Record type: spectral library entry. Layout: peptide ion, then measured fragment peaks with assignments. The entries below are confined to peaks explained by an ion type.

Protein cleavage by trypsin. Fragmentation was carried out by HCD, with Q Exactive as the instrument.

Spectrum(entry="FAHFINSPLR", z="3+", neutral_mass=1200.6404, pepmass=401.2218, msms=[
    (110.0716, 0.39, "immonium H"),
    (112.0869, 0.05, "immonium R-NH3"),
    (120.0810, 1.00, "immonium F"),
    (158.0928, 0.07, "y(1)-NH3"),
    (175.1190, 0.58, "y(1)"),
    (191.1181, 0.07, "a(2)"),
    (193.1322, 0.16, "y(3)²⁺"),
    (209.1035, 0.21, "internal-AH"),
    (257.1392, 0.09, "internal-HF-CO"),
    (271.1773, 0.05, "y(2)-NH3"),
    (285.1342, 0.11, "internal-HF"),
    (288.2027, 0.33, "y(2)"),
    (338.1638, 0.06, "b(3)-H2O"),
    (356.1720, 0.47, "b(3)"),
    (368.2291, 0.08, "y(3)-NH3"),
    (385.2565, 0.64, "y(3)"),
    (472.2887, 0.28, "y(4)"),
    (475.2463, 0.11, "a(4)"),
    (503.2406, 0.15, "b(4)"),
    (568.3239, 0.05, "y(5)-H2O"),
    (569.3045, 0.09, "y(5)-NH3"),
    (586.3308, 0.17, "y(5)"),
    (588.3300, 0.06, "a(5)"),
    (616.3227, 0.11, "b(5)"),
    (730.3647, 0.05, "b(6)"),
    (829.4543, 0.08, "y(7)-NH3")
])
Estimated probability: 0.99

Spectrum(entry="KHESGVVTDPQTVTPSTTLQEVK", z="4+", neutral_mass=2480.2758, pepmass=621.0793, msms=[
    (110.0716, 0.19, "immonium H"),
    (129.1025, 0.47, "y(1)-H2O"),
    (147.1130, 0.19, "y(1)"),
    (157.0973, 0.14, "internal-GV"),
    (173.1283, 0.20, "internal-VT-CO"),
    (185.0925, 0.17, "internal-PS"),
    (199.1073, 0.09, "internal-TP"),
    (201.1234, 0.20, "internal-VT"),
    (217.0821, 0.14, "internal-ES"),
    (226.1193, 0.47, "internal-PQ"),
    (246.1825, 0.13, "y(2)"),
    (266.1624, 0.10, "b(2)"),
    (309.1555, 0.47, "internal-PQT-H2O"),
    (319.6667, 0.16, "b(6)²⁺"),
    (327.1658, 0.22, "internal-PQT"),
    (369.2016, 0.16, "b(7)²⁺"),
    (395.1991, 0.09, "b(3)"),
    (426.2368, 0.11, "internal-PQTV"),
    (468.2311, 0.12, "b(9)-H2O²⁺"),
    (477.2371, 0.41, "b(9)²⁺"),
    (501.7752, 0.32, "y(9)²⁺"),
    (527.2841, 0.15, "internal-PQTVT"),
    (539.2603, 0.09, "b(5)"),
    (552.3021, 0.12, "y(10)²⁺"),
    (589.7951, 0.22, "b(11)²⁺"),
    (616.3619, 0.20, "y(5)"),
    (628.3319, 0.09, "internal-PSTTLQ"),
    (631.3068, 0.31, "b(12)-H2O²⁺"),
    (631.8135, 0.32, "b(12)-NH3²⁺"),
    (638.3274, 0.58, "b(6)"),
    (640.3171, 0.25, "b(12)²⁺"),
    (681.3414, 0.11, "b(13)-NH3²⁺"),
    (717.4086, 0.22, "y(6)"),
    (737.4015, 0.29, "b(7)"),
    (755.9055, 0.10, "y(14)-H2O²⁺"),
    (818.4623, 0.16, "y(7)"),
    (838.4400, 0.14, "b(8)"),
    (905.4907, 0.27, "y(8)"),
    (953.4719, 0.58, "b(9)"),
    (984.5343, 0.13, "y(9)-H2O"),
    (1002.5507, 1.00, "y(9)"),
    (1103.5889, 0.31, "y(10)")
])
Estimated probability: 0.99

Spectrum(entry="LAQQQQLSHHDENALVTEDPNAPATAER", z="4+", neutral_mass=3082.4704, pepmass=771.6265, msms=[
    (141.1017, 0.04, "internal-AP-CO"),
    (169.0973, 0.05, "internal-AP"),
    (175.1192, 0.11, "y(1)"),
    (184.1075, 0.05, "internal-PN-CO"),
    (185.1293, 0.04, "b(2)"),
    (212.1030, 0.32, "internal-PN"),
    (231.0979, 0.06, "internal-TE"),
    (257.1244, 0.03, "internal-QQ"),
    (283.1407, 0.12, "internal-PNA"),
    (313.6673, 0.06, "y(6)-H2O²⁺"),
    (322.6711, 0.28, "y(6)²⁺"),
    (327.1298, 0.04, "internal-DPN"),
    (346.1234, 0.13, "internal-TED"),
    (375.2000, 0.05, "y(3)"),
    (455.2245, 0.06, "y(9)-NH3²⁺"),
    (463.7378, 0.18, "y(9)²⁺"),
    (476.2467, 0.13, "y(4)"),
    (547.2841, 0.17, "y(5)"),
    (627.3175, 0.03, "y(6)-NH3"),
    (644.3364, 1.00, "y(6)"),
    (708.3356, 0.03, "b(12)²⁺"),
    (715.3719, 0.20, "y(7)"),
    (765.3583, 0.16, "b(13)²⁺"),
    (792.3652, 0.06, "b(14)-NH3²⁺"),
    (800.8773, 0.54, "b(14)²⁺"),
    (812.3852, 0.04, "y(8)-NH3"),
    (829.4092, 0.12, "y(8)"),
    (848.4084, 0.03, "b(15)-H2O²⁺"),
    (848.9086, 0.04, "b(15)-NH3²⁺"),
    (857.4180, 0.39, "b(15)²⁺"),
    (898.4437, 0.03, "b(16)-NH3²⁺"),
    (906.9561, 0.19, "b(16)²⁺"),
    (909.4410, 0.07, "y(9)-NH3"),
    (926.4718, 0.27, "y(9)"),
    (948.4680, 0.09, "b(17)-H2O²⁺"),
    (957.4727, 0.04, "b(17)²⁺"),
    (1041.4845, 0.03, "y(10)"),
    (1070.5023, 0.03, "b(19)-H2O²⁺"),
    (1071.0023, 0.05, "b(19)-NH3²⁺"),
    (1079.5123, 0.21, "b(19)²⁺"),
    (1171.5890, 0.04, "b(10)")
])
Estimated probability: 0.99

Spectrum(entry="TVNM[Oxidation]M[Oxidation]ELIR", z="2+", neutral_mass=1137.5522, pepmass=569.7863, msms=[
    (173.1285, 1.00, "a(2)"),
    (175.1192, 0.22, "y(1)"),
    (201.1233, 0.17, "b(2)"),
    (262.0857, 0.06, "internal-NM[Oxidation]"),
    (288.2009, 0.09, "y(2)"),
    (315.1648, 0.04, "b(3)"),
    (401.2874, 0.06, "y(3)"),
    (437.7277, 0.04, "y(7)-CH4SO²⁺"),
    (469.7250, 0.10, "y(7)²⁺"),
    (530.3289, 0.12, "y(4)"),
    (613.3627, 0.08, "y(5)-CH4SO"),
    (677.3604, 0.11, "y(5)"),
    (760.4055, 0.08, "y(6)-CH4SO"),
    (824.3928, 0.05, "y(6)"),
    (874.4445, 0.34, "y(7)-CH4SO"),
    (921.4248, 0.03, "y(7)-NH3"),
    (938.4412, 0.18, "y(7)")
])
Estimated probability: 0.99

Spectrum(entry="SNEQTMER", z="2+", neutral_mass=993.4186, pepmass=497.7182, msms=[
    (112.0871, 0.41, "immonium R-NH3"),
    (157.1102, 0.23, "y(1)-H2O"),
    (158.0928, 0.29, "y(1)-NH3"),
    (175.1196, 0.92, "y(1)"),
    (185.0559, 0.41, "b(2)-NH3"),
    (202.0821, 0.59, "b(2)"),
    (304.1624, 0.33, "y(2)"),
    (314.0974, 0.24, "b(3)-NH3"),
    (331.1239, 0.36, "b(3)"),
    (435.2007, 0.32, "y(3)"),
    (536.2490, 1.00, "y(4)"),
    (664.3080, 0.47, "y(5)"),
    (775.3412, 0.24, "y(6)-H2O"),
    (793.3538, 0.70, "y(6)")
])
Estimated probability: 0.99